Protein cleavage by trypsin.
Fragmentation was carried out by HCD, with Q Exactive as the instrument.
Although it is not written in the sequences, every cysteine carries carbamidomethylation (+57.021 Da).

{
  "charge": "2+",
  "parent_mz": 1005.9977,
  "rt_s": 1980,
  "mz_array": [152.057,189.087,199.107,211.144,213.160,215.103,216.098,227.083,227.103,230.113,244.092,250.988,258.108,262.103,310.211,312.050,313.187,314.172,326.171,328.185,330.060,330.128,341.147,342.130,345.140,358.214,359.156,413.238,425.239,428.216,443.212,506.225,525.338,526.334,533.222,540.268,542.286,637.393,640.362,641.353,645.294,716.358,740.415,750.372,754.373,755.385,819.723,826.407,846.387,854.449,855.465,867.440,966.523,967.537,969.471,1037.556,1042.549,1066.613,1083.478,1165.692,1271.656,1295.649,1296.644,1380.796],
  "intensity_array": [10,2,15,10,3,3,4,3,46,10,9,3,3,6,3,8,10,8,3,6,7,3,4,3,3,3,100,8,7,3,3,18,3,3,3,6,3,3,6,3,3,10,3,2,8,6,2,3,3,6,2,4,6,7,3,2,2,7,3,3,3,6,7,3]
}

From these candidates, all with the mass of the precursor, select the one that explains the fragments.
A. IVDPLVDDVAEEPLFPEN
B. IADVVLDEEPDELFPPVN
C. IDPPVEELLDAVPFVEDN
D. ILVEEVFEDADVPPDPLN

IVDPLVDDVAEEPLFPEN, listed as A.

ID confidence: 99%
Annotated peaks: internal EP-CO 199.107 | internal PL 211.144 | b2 213.160 | internal VD 215.103 | internal EP 227.103 | y2-H2O 244.092 | y2 262.103 | internal PLV 310.211 | internal DPL 326.171 | b3 328.185 | internal VDD 330.128 | y3-H2O 341.147 | y3-NH3 342.130 | internal PLF 358.214 | y3 359.156 | b4 425.239 | internal LVDD 443.212 | y4 506.225 | internal PLVDD 540.268 | b6 637.393 | y6 716.358 | b8 867.440 | b9 966.523 | b10 1037.556 | b12 1295.649 | b12 isotope 1296.644